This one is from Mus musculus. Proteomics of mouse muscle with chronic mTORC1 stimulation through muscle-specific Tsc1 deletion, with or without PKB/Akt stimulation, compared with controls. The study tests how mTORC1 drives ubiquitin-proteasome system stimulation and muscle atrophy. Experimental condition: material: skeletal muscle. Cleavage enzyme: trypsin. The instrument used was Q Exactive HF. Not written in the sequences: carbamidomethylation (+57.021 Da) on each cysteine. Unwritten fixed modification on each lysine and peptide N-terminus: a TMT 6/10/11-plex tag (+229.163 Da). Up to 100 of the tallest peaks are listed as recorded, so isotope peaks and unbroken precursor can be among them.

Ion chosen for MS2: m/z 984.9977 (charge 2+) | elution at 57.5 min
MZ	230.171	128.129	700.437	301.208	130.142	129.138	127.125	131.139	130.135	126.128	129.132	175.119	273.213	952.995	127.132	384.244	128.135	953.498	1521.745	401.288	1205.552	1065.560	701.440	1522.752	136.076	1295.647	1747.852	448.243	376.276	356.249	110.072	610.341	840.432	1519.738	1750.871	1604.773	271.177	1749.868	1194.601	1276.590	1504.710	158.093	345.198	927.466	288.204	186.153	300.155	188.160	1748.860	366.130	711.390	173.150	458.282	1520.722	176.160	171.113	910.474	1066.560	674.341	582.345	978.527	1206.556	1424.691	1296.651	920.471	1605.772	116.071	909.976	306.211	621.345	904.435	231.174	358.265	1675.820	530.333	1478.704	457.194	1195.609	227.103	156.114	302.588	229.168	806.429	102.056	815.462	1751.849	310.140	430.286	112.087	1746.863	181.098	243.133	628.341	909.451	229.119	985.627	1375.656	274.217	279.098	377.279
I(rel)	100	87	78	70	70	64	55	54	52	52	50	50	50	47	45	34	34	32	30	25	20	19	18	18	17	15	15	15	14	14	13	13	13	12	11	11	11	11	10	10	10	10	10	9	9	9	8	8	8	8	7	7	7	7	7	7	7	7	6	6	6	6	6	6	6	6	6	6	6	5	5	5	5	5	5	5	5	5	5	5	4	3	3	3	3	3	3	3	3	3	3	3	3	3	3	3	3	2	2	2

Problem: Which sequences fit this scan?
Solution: AM[Oxidation]PETESYDAVEIIR
Confidence: 0.99
Not ruled out: none close

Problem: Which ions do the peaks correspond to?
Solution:
intact tag 230.17
tag reporter 128.13
y6 700.44
b1 301.21
tag reporter 130.14
tag reporter 129.14
tag reporter 127.13
tag reporter 131.14
tag reporter 130.14
tag reporter 126.13
tag reporter 129.13
y1 175.12
a1 273.21
precursor-CH4SO^2 953.00
tag reporter 127.13
b2-CH4SO 384.24
tag reporter 128.14
precursor-CH4SO^2 M+1 953.50
y13 1521.75
y3 401.29
b9-CH4SO 1205.55
y9 1065.56
y6 M+1 701.44
y13 M+1 1522.75
immonium Y 136.08
y11 1295.65
b2 448.24
b4-CH4SO 610.34
b6-CH4SO 840.43
y14-CH4SO 1604.77
y2-NH3 271.18
y10 1194.60
b10-CH4SO 1276.59
y13-NH3 1504.71
y1-NH3 158.09
b7-CH4SO 927.47
y2 288.20
internal AVE 300.16
internal SYD 366.13
b5-CH4SO 711.39
internal AV 171.11
y9 M+1 1066.56
b4 674.34
y8 978.53
b9-CH4SO M+1 1206.56
y12 1424.69
y11 M+1 1296.65
y14-CH4SO M+1 1605.77
b6 904.44
intact tag M+1 231.17
y4 530.33
internal PETE 457.19
y10 M+1 1195.61
internal PE 227.10
immonium E 102.06
y7 815.46
immonium R-NH3 112.09
internal EI 243.13
internal VE 229.12
b11-CH4SO 1375.66
a1 M+1 274.22
internal YD 279.10

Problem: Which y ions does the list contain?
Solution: y1, y2, y3, y4, y6, y7, y8, y9, y10, y11, y12 and y13.

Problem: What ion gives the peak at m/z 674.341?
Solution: m/z 674.341: b4, the first 4 residues (AMPE), charge 1+.

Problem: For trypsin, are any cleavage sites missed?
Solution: Count: 0.

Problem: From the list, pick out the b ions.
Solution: b1, b2, b4 and b6.